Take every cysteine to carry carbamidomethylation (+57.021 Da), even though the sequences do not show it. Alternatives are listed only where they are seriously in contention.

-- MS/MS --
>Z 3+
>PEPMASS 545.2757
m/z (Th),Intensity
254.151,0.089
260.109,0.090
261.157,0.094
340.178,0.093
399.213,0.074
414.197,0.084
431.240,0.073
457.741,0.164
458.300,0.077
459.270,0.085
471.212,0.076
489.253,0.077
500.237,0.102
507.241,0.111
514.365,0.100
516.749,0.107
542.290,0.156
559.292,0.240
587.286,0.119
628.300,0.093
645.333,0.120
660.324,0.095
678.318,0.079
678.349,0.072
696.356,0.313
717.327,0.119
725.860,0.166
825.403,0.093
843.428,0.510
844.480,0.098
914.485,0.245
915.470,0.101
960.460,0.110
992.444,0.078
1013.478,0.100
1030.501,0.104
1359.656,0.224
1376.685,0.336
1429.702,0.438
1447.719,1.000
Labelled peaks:
y3+ +FHK: 431.240
y5+ +AG: 559.292
y6+ +H: 696.356
y7+ +F: 843.428
y8++ +A: 457.741
y11++ +LFD: 645.333
y12+ +S: 1376.685
y13+ +A: 1447.719
y12-NH3+: 1359.656
y13-H2O+: 1429.702
Assignment: SVASLFDAFHAGFHK
Match probability: 0.99
PTMs: none; Chemical formula: C77H108N20O20; Theoretical neutral mass: 1632.8049 Da; Backbone bonds with an ion: 8 of 14; Taxon: Homo sapiens; Observed mass: 1632.805 Da; Residues whose order the peaks leave open: S1-V2, L5-D7, A11-G12, F13-K15

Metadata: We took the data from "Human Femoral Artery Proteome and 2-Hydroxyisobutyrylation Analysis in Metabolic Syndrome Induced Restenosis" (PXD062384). Species of origin: Homo sapiens. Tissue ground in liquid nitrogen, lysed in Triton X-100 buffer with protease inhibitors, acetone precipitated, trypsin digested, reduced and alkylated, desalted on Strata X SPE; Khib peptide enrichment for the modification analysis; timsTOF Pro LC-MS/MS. Protease: trypsin. These spectra were measured on timsTOF Pro. The peak lists were processed by MaxQuant, which moves fragments of known charge to their 1+ m/z.